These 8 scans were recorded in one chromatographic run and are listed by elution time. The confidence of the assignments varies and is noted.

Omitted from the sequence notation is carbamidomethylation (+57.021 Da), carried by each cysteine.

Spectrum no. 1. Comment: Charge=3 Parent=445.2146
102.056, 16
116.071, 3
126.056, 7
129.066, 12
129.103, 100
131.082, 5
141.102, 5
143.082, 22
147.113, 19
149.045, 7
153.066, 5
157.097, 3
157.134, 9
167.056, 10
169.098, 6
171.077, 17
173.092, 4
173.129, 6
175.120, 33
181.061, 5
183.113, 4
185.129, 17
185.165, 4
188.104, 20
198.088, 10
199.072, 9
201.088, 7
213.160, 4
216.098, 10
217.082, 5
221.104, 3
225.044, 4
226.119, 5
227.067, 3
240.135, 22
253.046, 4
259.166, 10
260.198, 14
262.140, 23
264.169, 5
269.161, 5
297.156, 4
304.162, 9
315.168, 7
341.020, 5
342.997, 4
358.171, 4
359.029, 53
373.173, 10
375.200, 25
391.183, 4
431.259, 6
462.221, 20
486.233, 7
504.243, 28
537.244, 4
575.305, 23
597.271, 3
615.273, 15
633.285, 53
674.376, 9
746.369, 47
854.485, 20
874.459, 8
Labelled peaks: 102.056 E immonium | 175.120 y1 | 188.104 y3 2+ | 198.088 b2-H2O | 199.072 b2-NH3 | 216.098 b2 | 304.162 y2 | 358.171 y3-NH3 | 373.173 int(DEK) | 375.200 y3 | 486.233 y4-H2O | 504.243 y4 | 615.273 y5-H2O | 633.285 y5 | 746.369 y6 | 874.459 y7
Proposed sequence: NTDEKIEEAER - almost certain, 99%
Error: +4.7 ppm | Bonds covered: 8 of 10 | Measured neutral mass: 1332.622 Da
Another precursor seems to contribute: NTVIAEDK, 2+, precursor 445.24. Ions: 147.113 y1 | 262.140 y2 | 315.168 b3 | 391.183 y3 | 462.221 y4 | 575.305 y5 | 674.376 y6

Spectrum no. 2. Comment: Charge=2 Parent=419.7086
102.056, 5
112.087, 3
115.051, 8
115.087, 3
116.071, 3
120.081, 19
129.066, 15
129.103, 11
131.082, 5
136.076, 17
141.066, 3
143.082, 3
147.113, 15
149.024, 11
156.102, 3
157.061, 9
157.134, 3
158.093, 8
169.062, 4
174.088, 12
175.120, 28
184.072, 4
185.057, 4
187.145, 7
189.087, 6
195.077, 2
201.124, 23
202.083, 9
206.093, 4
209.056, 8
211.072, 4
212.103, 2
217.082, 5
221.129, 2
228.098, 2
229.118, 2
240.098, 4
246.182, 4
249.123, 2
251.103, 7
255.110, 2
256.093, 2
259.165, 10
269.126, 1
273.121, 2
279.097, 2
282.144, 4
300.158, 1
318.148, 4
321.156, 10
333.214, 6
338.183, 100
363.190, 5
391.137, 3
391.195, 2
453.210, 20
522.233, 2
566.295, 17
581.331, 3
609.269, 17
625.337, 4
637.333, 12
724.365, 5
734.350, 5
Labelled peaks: 112.087 R-NH3 immonium | 136.076 Y immonium | 158.093 y1-NH3 | 174.088 a2 | 175.120 y1 | 184.072 b2-H2O | 185.057 b2-NH3 | 201.124 int(LD-CO) | 202.083 b2 | 229.118 int(LD) | 251.103 int(DY-CO) | 255.110 b3-H2O | 256.093 b3-NH3 | 273.121 b3 | 279.097 int(DY) | 300.158 int(ALD) | 321.156 y2-NH3 | 338.183 y2 | 453.210 y3 | 566.295 y4 | 637.333 y5 | 724.365 y6
Proposed sequence: NSALDYR - almost certain, 99%
Error: +5.4 ppm | Bonds covered: 6 of 6 | Measured neutral mass: 837.403 Da

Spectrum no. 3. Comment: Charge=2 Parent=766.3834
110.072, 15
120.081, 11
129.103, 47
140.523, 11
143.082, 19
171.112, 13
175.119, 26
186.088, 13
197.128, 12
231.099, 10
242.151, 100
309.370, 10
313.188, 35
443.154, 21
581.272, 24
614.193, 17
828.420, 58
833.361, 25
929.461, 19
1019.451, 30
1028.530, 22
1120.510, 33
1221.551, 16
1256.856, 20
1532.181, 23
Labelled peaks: 110.072 H immonium | 143.082 b2 | 171.112 int(AV) | 175.119 y1 | 242.151 b3 | 313.188 b4 | 581.272 y5 | 833.361 y7 | 1019.451 y9 | 1120.510 y10
Proposed sequence: AAVAVTSVHDSSTMR - almost certain, 99%
Error: +4.0 ppm | Bonds covered: 8 of 14 | Measured neutral mass: 1530.752 Da

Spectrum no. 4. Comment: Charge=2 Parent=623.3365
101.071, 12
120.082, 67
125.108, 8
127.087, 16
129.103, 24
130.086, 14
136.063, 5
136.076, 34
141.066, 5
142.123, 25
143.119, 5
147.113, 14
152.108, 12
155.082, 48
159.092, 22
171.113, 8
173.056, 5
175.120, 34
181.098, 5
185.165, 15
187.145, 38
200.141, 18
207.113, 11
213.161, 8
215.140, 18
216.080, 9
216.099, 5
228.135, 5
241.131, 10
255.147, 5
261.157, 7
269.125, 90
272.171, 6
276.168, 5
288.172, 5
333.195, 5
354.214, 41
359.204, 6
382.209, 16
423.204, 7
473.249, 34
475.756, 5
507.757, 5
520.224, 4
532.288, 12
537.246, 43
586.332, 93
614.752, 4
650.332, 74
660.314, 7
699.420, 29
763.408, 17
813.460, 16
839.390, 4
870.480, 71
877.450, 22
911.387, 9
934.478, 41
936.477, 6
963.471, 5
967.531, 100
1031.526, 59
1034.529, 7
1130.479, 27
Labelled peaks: 175.120 y1 | 187.145 a2 | 215.140 b2 | 269.125 int(PGN) | 276.168 y2 | 359.204 y3-CH4SO | 382.209 y6 2+ | 423.204 y3 | 473.249 y4-CH4SO | 507.757 y9-NH3 2+ | 520.224 y4-NH3 | 537.246 y4 | 586.332 y5-CH4SO | 650.332 y5 | 699.420 y6-CH4SO | 763.408 y6 | 813.460 y7-CH4SO | 870.480 y8-CH4SO | 877.450 y7 | 934.478 y8 | 967.531 y9-CH4SO | 1031.526 y9
Proposed sequence: LTPGNILNM(+15.99)TR - almost certain, 99%
Error: +3.0 ppm | Bonds covered: 9 of 10 | Measured neutral mass: 1244.658 Da

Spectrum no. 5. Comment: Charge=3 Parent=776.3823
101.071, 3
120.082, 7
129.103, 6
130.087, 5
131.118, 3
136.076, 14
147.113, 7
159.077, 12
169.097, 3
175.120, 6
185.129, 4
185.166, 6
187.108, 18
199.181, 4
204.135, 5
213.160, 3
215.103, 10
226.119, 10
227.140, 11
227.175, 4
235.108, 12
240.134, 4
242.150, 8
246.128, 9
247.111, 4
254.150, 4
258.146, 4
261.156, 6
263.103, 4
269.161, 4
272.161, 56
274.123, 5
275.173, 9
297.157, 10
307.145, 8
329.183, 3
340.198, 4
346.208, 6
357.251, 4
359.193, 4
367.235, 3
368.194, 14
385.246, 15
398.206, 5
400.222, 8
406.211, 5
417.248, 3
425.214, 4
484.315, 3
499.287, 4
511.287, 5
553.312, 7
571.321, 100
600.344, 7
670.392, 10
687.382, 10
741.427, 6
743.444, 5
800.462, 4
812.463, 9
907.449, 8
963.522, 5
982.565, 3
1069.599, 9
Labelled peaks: 101.071 Q immonium | 136.076 Y immonium | 175.120 y1 | 600.344 y5 | 687.382 y6 | 800.462 y7 | 907.449 y16 2+ | 963.522 y8
Proposed sequence: SPQNSYLSGSDDIYISPSQIR - highly likely, 90%
Error: +7.4 ppm | Bonds covered: 6 of 20 | Measured neutral mass: 2326.125 Da
Another precursor seems to contribute: SALLVSGIAAVPGAAAGK, 2+, precursor 776.96. Ions: 147.113 y1 | 159.077 b2 | 204.135 y2 | 272.161 b3 | 275.173 y3 | 346.208 y4 | 385.246 b4 | 417.248 y5 | 484.315 b5 | 571.321 y7 | 741.427 y9 | 812.463 y10 | 982.565 y12 | 1069.599 y13

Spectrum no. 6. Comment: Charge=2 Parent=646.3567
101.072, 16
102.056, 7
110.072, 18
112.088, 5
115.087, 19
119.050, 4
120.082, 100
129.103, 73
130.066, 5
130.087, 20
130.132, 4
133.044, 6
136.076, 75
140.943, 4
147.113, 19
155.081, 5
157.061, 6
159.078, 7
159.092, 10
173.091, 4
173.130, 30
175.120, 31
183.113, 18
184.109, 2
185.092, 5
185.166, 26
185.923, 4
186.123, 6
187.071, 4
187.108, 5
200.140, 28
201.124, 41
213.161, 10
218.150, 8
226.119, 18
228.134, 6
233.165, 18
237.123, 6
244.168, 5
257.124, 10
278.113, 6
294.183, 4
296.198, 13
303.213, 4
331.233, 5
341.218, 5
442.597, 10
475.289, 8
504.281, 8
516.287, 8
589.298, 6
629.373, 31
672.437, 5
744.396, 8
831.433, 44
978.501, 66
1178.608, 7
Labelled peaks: 112.088 R-NH3 immonium | 120.082 F immonium | 173.130 a2 | 175.120 y1 | 183.113 b2-H2O | 200.140 int(LN-CO) | 201.124 b2 | 228.134 int(LN) | 296.198 b3-H2O | 516.287 y4 | 629.373 y5 | 744.396 y6 | 831.433 y7 | 978.501 y8 | 1178.608 y10
Proposed sequence: ISIFSDLNNLR - almost certain, 99%
Error: +4.4 ppm | Bonds covered: 8 of 10 | Measured neutral mass: 1290.699 Da

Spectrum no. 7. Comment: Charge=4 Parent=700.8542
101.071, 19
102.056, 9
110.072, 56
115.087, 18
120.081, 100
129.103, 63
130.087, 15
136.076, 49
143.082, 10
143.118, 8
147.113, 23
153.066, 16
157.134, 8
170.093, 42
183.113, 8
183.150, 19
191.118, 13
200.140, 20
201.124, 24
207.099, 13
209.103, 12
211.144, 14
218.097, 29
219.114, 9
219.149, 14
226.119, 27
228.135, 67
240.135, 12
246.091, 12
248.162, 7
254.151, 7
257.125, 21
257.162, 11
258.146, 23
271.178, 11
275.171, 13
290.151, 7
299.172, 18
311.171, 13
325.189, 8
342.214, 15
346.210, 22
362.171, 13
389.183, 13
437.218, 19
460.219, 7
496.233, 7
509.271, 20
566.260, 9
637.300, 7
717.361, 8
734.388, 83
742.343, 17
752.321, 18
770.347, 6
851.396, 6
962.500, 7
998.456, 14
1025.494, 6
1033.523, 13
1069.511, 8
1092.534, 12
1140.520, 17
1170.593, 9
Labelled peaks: 102.056 E immonium | 110.072 H immonium | 120.081 F immonium | 129.103 y1-H2O | 130.087 y1-NH3 | 147.113 y1 | 218.097 a2 | 246.091 b2 | 248.162 y2 | 325.189 int(LPN) | 460.219 int(MLNT) | 496.233 int(PNHF) | 1092.534 y9
Proposed sequence: NMLNTLPNHFASGTPLSEEELKETK - about even, 60% or none of these - about even, 40%
Measured neutral mass: 2799.388 Da
Another precursor seems to contribute: GGIAAFVDAEHALDPQYAQK, 3+, precursor 701.02. Ions: 228.135 b3 | 275.171 y2 | 299.172 b4 | 346.210 y3 | 509.271 y4 | 734.388 y6 | 962.500 y8 | 1170.593 y10

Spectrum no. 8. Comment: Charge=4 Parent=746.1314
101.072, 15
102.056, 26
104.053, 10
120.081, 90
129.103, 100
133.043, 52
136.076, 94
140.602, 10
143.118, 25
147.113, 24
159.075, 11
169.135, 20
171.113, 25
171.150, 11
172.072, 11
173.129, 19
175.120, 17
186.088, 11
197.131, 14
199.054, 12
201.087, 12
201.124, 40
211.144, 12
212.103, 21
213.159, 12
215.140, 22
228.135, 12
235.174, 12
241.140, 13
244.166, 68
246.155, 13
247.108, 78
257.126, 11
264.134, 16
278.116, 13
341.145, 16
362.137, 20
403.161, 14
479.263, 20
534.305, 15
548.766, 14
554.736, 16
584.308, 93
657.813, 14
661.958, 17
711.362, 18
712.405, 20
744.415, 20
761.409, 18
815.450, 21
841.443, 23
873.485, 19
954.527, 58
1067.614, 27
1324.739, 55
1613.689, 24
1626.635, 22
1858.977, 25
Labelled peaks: 101.072 a1 | 102.056 E immonium | 120.081 F immonium | 129.103 y1-H2O | 133.043 C(cam) immonium | 136.076 Y immonium | 147.113 y1 | 244.166 y2 | 264.134 a2 | 341.145 int(PNE) | 362.137 b3-NH3 | 534.305 y9 2+ | 554.736 b10-H2O 2+ | 584.308 y5 | 712.405 y6 | 841.443 y7 | 954.527 y8 | 1067.614 y9
Proposed sequence: QYSAGNFDKDITCTLSLIIEKPNEPK - highly likely, 90%
Error: +3.8 ppm | Bonds covered: 7 of 25 | Measured neutral mass: 2980.496 Da

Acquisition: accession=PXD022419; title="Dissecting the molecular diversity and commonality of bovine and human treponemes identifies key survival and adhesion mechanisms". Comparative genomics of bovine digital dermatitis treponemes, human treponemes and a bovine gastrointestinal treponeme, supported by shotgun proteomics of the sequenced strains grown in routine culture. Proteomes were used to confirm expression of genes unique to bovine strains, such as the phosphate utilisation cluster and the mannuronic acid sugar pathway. Conditions of this sample: organism: Treponema sp. T19; material: cell pellet. The protein sample was treated with trypsin for digestion. MS/MS acquired on Q Exactive.